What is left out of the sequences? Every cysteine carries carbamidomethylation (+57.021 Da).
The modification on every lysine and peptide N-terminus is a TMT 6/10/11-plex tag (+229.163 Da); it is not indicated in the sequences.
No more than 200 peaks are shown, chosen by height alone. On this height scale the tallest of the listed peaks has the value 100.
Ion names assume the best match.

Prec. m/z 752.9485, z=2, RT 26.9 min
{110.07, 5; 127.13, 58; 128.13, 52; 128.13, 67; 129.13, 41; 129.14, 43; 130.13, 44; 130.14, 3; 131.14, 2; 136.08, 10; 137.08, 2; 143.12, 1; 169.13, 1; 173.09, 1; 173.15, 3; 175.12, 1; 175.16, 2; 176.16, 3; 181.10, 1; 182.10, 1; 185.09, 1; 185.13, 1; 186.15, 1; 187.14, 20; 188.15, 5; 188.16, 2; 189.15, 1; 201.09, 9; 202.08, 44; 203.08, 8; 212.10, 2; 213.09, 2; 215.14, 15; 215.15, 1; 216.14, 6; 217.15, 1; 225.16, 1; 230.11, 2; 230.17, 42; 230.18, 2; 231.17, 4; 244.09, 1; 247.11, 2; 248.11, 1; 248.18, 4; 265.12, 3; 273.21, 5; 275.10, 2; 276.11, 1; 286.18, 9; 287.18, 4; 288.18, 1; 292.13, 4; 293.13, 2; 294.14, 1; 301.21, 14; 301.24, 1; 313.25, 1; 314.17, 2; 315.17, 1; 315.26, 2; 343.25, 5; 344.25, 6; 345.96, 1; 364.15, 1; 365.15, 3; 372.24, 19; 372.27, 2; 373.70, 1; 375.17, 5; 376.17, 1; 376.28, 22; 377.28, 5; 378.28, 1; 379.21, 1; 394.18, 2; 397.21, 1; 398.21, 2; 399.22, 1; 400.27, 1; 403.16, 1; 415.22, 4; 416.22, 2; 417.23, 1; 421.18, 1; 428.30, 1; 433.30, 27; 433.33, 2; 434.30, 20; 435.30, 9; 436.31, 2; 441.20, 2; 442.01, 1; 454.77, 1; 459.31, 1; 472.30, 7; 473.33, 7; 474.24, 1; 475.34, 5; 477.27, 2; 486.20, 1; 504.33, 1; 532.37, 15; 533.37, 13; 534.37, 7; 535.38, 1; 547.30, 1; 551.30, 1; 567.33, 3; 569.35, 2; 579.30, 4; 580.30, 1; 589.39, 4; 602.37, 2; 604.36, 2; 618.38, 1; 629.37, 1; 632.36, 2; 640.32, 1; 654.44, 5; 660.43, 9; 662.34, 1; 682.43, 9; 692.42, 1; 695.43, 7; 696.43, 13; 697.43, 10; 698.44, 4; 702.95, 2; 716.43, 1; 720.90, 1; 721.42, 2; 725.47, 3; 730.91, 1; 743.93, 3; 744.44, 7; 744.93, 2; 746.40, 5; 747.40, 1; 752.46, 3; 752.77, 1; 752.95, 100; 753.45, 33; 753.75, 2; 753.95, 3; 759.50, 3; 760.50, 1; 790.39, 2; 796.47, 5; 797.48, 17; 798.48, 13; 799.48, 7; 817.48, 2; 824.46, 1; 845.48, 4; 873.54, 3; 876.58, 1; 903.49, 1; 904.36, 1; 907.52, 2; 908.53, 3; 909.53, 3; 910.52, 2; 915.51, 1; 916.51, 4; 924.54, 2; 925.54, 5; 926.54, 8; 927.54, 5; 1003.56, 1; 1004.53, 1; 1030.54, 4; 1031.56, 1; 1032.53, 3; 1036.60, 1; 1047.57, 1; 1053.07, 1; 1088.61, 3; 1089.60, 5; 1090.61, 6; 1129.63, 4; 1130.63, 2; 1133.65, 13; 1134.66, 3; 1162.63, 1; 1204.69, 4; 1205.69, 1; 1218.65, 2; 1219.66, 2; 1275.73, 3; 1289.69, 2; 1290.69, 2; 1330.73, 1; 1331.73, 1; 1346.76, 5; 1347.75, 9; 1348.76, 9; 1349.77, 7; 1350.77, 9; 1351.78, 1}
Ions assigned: 376.28 y1 +K | 475.34 y2 +V | 589.39 y3 +N | 660.43 y4 +A | 759.50 y5 +V | 873.54 y6 +N | 1036.60 y7 +Y | 1133.65 y8 +P | 567.33 y8++ | 1204.69 y9 +A | 301.21 b1 +A | 372.24 b2 +A | 632.36 b4 +PY | 746.40 b5 +N | 845.48 b6 +V | 916.51 b7 +A | 1030.54 b8 +N | 1129.63 b9 +V | 273.21 a1 | 344.25 a2 | 604.36 a4 | 817.48 a6 | 744.44 p-NH3++ | 752.95 p++ | 375.17 int PYN | 474.24 int PYNV | 136.08 imm(Y) | 230.17 cleaved tag | 127.13 reporter | 128.13 reporter | 128.13 reporter | 129.13 reporter | 129.14 reporter | 130.13 reporter | 130.14 reporter | 131.14 reporter | 137.08 imm(Y) isotope | 231.17 cleaved tag isotope | 377.28 y1 isotope | 378.28 y1 2nd isotope | 744.93 p-NH3++ isotope | 747.40 b5 isotope | 753.45 p++ isotope | 753.95 p++ 2nd isotope | 760.50 y5 isotope | 1130.63 b9 isotope | 1134.66 y8 isotope
Candidate: AAPYNVANVK
Reliability: very strong
PTMs: only the fixed ones
Chemical formula: C63[13C]8H115N15[15N]2O18
Theoretical neutral mass: 1503.8815 Da
Share of listed intensity explained: 54%
Backbone bonds with an ion: 9 of 9
Observed mass: 1503.882 Da
Specificity: one end was not made by the enzyme
Order not fixed by the main ion series: none

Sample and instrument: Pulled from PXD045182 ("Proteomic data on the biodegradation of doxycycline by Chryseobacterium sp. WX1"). Origin (species): Chryseobacterium sp. P567. The peptides result from digestion with trypsin. Acquisition: HCD on Orbitrap Exploris 480.